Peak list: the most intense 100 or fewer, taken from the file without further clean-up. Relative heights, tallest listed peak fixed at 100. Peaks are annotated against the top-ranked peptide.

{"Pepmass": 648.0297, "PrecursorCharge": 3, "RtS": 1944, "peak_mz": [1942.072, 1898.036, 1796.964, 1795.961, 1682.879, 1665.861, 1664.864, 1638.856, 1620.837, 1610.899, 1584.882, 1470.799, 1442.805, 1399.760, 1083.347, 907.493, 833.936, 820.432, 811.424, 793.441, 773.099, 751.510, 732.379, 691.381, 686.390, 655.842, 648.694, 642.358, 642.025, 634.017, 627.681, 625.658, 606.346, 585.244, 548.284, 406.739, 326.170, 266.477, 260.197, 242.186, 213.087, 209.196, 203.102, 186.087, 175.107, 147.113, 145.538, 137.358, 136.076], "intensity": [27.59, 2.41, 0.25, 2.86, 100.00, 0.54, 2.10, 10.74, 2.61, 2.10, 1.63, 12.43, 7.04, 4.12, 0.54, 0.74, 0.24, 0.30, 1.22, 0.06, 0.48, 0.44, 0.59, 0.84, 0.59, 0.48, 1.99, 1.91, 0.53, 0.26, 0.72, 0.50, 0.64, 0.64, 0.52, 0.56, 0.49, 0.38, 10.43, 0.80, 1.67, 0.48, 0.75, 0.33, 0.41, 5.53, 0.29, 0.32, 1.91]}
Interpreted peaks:
147.113  y1 +K
260.197  y2 +L
203.102  b2 +TT
406.739  b7^2+
606.346  b11^2+
1399.760  b13 +TS
1470.799  b14 +A
1682.879  b16 +PD
1795.961  b17 +L
242.186  y2-H2O
691.381  b13-H2O^2+
1664.864  b16-H2O
175.107  a2
1442.805  a14
642.025  parent-H2O^3+
642.358  parent-NH3^3+
1942.072  parent
213.087  int PD
326.170  int PDL
1665.861  b16-H2O M+1
1796.964  b17 M+1
Match: TTPRLSRLATNTSAPDLK
Reliability: tentative
Neutral mass: 1941.067 Da

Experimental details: The sample material stems from Homo sapiens. Sample conditions: material: ovarian tumor tissue; clinical group: high-grade serous ovarian carcinoma; extract: MHC class I immunoprecipitated peptides (W6/32). Take into account that no protease digestion was applied to these peptides. Acquisition instrument: Q Exactive HF.